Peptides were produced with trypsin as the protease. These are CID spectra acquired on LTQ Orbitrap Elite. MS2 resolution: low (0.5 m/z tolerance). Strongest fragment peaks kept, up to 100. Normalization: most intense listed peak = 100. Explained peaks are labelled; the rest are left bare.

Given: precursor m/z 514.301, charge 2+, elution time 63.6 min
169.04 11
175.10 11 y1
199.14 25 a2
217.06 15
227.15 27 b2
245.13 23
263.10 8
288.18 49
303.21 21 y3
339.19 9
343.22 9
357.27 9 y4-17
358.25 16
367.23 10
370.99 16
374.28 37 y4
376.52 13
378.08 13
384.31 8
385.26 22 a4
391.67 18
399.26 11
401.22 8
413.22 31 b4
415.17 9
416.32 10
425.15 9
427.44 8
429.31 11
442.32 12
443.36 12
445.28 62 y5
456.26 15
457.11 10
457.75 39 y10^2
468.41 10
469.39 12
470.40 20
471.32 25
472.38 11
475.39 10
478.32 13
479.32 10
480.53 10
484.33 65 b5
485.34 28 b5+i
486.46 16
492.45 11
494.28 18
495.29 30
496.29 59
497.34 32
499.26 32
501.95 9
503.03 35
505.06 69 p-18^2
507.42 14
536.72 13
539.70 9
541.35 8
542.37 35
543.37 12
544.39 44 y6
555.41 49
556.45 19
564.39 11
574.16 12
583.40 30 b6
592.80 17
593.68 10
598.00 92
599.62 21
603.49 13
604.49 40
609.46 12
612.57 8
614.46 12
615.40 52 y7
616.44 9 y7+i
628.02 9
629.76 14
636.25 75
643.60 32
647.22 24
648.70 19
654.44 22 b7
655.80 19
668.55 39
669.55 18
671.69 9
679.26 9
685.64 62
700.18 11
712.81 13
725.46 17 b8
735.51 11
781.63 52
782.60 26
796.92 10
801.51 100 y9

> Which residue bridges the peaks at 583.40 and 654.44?
A gap of 71.04 fits alanine (A), residue mass 71.04.

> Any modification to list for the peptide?
Nope.

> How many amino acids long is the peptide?
The peptide has 11 residues.

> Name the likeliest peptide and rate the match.
LLGEAVAAAGR (prob. 0.99)